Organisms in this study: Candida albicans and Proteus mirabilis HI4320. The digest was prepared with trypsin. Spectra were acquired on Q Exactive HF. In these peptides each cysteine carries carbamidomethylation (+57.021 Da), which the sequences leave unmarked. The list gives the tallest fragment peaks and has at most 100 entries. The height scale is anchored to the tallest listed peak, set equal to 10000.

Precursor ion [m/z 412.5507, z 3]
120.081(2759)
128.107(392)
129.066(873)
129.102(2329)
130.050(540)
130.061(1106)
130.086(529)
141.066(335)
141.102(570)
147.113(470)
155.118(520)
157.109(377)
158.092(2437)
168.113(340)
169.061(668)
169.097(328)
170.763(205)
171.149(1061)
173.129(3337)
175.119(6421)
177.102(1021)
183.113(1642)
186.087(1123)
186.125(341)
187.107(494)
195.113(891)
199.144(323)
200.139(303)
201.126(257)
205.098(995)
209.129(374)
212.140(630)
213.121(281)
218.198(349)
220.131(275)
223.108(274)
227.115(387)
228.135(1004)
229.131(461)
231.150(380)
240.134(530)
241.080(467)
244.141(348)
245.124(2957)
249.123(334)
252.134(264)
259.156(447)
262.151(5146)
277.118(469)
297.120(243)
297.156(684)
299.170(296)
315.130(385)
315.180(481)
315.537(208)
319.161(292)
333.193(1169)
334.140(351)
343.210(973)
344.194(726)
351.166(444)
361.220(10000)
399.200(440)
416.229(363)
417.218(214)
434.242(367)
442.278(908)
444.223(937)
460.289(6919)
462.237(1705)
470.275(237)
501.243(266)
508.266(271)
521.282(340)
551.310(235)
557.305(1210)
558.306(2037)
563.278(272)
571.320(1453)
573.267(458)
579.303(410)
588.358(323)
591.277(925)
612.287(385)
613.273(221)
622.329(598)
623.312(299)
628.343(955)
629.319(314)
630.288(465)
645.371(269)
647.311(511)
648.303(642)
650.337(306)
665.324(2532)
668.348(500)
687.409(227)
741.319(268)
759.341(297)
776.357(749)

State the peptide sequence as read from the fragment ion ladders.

Since the precursor at m/z 412.5507 has charge 3+, its neutral mass is 1234.630 Da.

For the y series, read from the C-terminus and start from water plus a proton (19.018):
y1 175.119: +156.101 = R
y2 262.151: +87.032 = S
y3 361.220: +99.069 = V
y4 460.289: +99.069 = V
y6 645.371: +185.082 = perhaps A + N, or G + Q (order unknown)
Step from the final y ion to the whole peptide (MH+): 590.27 = a gap, left open

Reading from the N-terminal end, the b series starts at a proton (1.007):
b2 186.125: +185.118 = perhaps G + K (order unknown)
b3 333.193: +147.068 = F
b4 462.237: +129.044 = E
b5 591.277: +129.040 = E
b6 648.303: +57.026 = G
b7 776.357: +128.054 = Q

What the steps support is {185.118}FEEGQVVSR; they leave the rest open.

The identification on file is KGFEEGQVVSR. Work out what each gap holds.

185.118 = KG (calculated 185.116)
Its calculated mass is 1234.631 Da, and the precursor gives 1234.630.

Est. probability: 0.99
Peaks accounted for: 120.081 = imm. F, 157.109 = y1-H2O, 158.092 = y1-NH3, 168.113 = b2-H2O, 169.097 = b2-NH3, 171.149 = internal VV-CO, 175.119 = y1, 177.102 = internal GF-CO, 186.087 = internal GQ, 186.125 = b2, 187.107 = internal VS, 199.144 = internal VV, 200.139 = internal QV-CO, 205.098 = internal GF, 223.108 = b4-NH3++, 228.135 = internal QV, 244.141 = y2-H2O, 245.124 = y2-NH3, 249.123 = internal FE-CO, 262.151 = y2, 277.118 = internal FE, 297.120 = internal EGQ-H2O, 315.130 = internal EGQ, 315.180 = b3-H2O, 333.193 = b3, 334.140 = internal GFE, 343.210 = y3-H2O, 344.194 = y3-NH3, 361.220 = y3, 434.242 = a4, 442.278 = y4-H2O, 444.223 = b4-H2O, 460.289 = y4, 462.237 = b4, 571.320 = y5-NH3, 573.267 = b5-H2O, 591.277 = b5, 628.343 = y6-NH3, 630.288 = b6-H2O, 645.371 = y6, 648.303 = b6, 759.341 = b7-NH3, 776.357 = b7